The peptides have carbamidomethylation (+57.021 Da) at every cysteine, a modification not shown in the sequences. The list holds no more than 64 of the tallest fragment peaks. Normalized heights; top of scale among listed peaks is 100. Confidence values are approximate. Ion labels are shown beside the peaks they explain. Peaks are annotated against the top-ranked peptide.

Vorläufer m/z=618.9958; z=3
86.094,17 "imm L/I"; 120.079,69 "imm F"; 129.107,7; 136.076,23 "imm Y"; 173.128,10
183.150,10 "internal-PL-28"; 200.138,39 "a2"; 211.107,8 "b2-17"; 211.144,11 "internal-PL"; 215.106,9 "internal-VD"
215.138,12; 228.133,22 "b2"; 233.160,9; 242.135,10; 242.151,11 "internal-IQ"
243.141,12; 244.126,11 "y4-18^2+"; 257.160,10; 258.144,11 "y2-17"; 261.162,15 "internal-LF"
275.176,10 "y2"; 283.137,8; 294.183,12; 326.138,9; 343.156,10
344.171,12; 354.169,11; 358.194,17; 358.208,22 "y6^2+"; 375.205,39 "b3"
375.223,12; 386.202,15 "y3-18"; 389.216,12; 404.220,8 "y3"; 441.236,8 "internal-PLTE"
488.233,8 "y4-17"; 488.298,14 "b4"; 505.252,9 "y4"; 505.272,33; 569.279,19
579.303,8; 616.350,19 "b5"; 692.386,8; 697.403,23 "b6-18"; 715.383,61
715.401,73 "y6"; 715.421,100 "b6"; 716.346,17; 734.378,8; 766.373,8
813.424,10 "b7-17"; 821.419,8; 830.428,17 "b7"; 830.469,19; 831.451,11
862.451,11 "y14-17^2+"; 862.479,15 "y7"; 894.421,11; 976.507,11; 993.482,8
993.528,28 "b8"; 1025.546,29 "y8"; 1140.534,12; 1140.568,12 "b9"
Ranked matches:
- NLFIQVDYFPLTEQK (confident, 99%)
Modified residues: none; Chemical formula: C88H131N19O25; Share of listed intensity explained: 64%; Cleavages seen: 11 of 14; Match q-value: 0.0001

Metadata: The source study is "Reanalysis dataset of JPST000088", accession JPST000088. Origin (species): Homo sapiens. Proteolysis was carried out with trypsin. The spectra were recorded on TripleTOF 5600.